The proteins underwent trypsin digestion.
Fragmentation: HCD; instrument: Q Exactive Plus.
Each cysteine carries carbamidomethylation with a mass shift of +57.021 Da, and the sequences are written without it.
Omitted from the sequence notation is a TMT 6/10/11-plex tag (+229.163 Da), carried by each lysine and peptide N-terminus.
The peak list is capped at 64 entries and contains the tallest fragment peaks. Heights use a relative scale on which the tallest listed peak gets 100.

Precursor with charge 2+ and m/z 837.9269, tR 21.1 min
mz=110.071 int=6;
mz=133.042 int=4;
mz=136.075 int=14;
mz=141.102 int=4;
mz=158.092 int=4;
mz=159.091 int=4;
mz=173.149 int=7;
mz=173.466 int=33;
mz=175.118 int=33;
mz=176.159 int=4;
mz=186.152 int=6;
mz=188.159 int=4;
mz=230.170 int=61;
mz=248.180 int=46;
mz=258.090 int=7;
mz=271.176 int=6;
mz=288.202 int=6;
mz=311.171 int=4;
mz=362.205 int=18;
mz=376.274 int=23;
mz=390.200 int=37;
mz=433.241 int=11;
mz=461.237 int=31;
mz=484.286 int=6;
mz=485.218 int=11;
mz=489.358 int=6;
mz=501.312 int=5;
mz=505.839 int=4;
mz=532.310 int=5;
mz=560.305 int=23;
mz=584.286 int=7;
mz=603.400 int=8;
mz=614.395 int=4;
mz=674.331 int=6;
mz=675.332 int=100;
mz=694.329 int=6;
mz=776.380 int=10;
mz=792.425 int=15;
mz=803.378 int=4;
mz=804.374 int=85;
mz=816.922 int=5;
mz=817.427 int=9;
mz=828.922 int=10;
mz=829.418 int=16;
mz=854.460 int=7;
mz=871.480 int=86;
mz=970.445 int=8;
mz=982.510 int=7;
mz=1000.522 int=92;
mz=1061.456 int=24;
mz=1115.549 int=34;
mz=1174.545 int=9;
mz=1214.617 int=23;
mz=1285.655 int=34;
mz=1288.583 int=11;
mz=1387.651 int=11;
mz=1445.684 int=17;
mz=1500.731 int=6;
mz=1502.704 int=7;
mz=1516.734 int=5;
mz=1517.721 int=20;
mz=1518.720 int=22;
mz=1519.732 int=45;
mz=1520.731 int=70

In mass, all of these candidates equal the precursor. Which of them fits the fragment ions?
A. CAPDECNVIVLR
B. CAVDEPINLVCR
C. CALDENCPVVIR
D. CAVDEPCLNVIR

Choice D, CAVDEPCLNVIR. Ion types: b and y; matched: 9 for A, 12 for B, 9 for C and 19 for D.

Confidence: almost certain, 99%
Fragment assignments: 675.332 is b4, 1000.522 is y8, 871.480 is y7, 804.374 is b5, 230.170 is intact tag, 390.200 is b1, 1285.655 is y11, 1115.549 is y9, 175.118 is y1, 461.237 is b2, 1061.456 is b7, 560.305 is b3, 1214.617 is y10, 362.205 is a1, 829.418 is precursor-NH3++, 433.241 is a2, 1387.651 is b10, 1288.583 is b9, 485.218 is int. PCLN, 828.922 is precursor-H2O++, 776.380 is a5, 1174.545 is b8, 258.090 is int. PC, 584.286 is int. PCLNV, 854.460 is y7-NH3, 982.510 is y8-H2O, 484.286 is y4-NH3, 271.176 is y2-NH3, 1500.731 is b11, 288.202 is y2, 532.310 is a3, 501.312 is y4, 614.395 is y5, 133.042 is C(cam) immonium, 158.092 is y1-NH3